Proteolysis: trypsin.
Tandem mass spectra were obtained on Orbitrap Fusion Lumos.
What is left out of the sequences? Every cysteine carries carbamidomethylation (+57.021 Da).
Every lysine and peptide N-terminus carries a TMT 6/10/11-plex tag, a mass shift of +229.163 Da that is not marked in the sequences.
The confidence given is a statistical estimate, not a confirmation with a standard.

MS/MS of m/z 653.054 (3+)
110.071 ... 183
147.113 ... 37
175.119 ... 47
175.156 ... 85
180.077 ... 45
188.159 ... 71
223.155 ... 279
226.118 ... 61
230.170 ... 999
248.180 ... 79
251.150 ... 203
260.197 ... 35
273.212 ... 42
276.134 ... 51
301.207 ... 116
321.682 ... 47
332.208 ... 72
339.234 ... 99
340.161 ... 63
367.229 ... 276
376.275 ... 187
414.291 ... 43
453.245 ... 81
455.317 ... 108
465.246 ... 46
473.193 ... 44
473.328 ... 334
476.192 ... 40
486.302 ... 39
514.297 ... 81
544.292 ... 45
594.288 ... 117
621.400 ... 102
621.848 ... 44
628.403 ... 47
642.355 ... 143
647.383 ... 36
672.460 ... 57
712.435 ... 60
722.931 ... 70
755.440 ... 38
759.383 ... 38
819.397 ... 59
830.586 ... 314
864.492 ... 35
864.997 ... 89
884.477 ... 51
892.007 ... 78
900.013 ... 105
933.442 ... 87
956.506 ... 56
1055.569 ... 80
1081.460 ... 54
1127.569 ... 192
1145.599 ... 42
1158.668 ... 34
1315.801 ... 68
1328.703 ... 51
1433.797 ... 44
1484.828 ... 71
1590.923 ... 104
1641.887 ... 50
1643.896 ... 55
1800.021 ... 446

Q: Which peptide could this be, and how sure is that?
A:
1. HFQLEQDKPK - 0.99

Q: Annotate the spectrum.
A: 230.17 intact tag | 473.33 y2+ | 830.59 y3+ | 367.23 b1+ | 1127.57 b7+ | 376.28 y1+ | 110.07 immonium H | 642.36 b3+ | 455.32 y2-H2O+ | 1590.92 y9+ | 339.23 a1+ | 514.30 b2+ | 1484.83 b8+ | 1315.80 y7+ | 884.48 b5+ | 321.68 b3++ | 486.30 a2+ | 755.44 b4+ | 647.38 parent-NH3+++

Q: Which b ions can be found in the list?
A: b1, b2, b3, b4, b5, b7 and b8.

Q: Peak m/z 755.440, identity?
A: The peak at m/z 755.440 comes from b4+, that is, the first 4 residues (HFQL), charge 1+.